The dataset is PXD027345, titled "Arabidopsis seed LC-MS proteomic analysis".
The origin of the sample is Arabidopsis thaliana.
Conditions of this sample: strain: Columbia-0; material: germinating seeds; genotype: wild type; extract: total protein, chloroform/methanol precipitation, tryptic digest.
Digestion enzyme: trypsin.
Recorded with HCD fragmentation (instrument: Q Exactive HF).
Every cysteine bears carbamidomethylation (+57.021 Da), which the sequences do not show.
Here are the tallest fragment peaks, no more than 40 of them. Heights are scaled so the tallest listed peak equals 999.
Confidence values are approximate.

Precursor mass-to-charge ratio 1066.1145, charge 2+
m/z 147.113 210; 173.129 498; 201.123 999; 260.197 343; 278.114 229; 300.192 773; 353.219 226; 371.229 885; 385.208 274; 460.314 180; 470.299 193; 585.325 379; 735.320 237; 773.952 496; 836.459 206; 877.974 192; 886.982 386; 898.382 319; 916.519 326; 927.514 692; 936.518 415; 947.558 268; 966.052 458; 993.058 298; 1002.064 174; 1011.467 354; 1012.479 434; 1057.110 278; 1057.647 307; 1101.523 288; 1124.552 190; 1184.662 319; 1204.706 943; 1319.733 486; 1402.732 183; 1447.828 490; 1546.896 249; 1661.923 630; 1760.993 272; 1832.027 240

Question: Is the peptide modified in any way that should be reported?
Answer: No, none.

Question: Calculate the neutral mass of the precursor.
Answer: Take the m/z, subtract 1.00728, multiply what remains by 2, and you get 2130.214 Da.

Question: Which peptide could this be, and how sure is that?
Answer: TVVAVDVKDTRPGYVATVLK
Estimated confidence: 99%

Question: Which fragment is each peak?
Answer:
mz,ion
147.113,y(1)
173.129,a(2)
201.123,b(2)
260.197,y(2)
300.192,b(3)
353.219,b(4)-H2O
371.229,b(4)
385.208,int. VAVD
460.314,y(4)
470.299,b(5)
585.325,b(6)
773.952,y(14) 2+
836.459,b(16) 2+
877.974,b(17)-H2O 2+
886.982,b(17) 2+
916.519,y(17) 2+
927.514,b(9)
936.518,b(18) 2+
947.558,y(9)
966.052,y(18) 2+
993.058,b(19) 2+
1057.110,precursor-H2O 2+
1184.662,b(11)
1204.706,y(11)
1319.733,y(12)
1447.828,y(13)
1546.896,y(14)
1661.923,y(15)
1760.993,y(16)
1832.027,y(17)

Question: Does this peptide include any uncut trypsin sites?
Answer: 1, namely after K8.

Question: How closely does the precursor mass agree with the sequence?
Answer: We calculate m/z 1066.1097, so the error is +4.5 ppm.

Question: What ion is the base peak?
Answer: What appears at m/z 201.123 is b(2), namely the first 2 residues (TV), charge 1+.

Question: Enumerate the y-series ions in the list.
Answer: y1, y2, y4, y9, y11, y12, y13, y14, y15, y16, y17 and y18.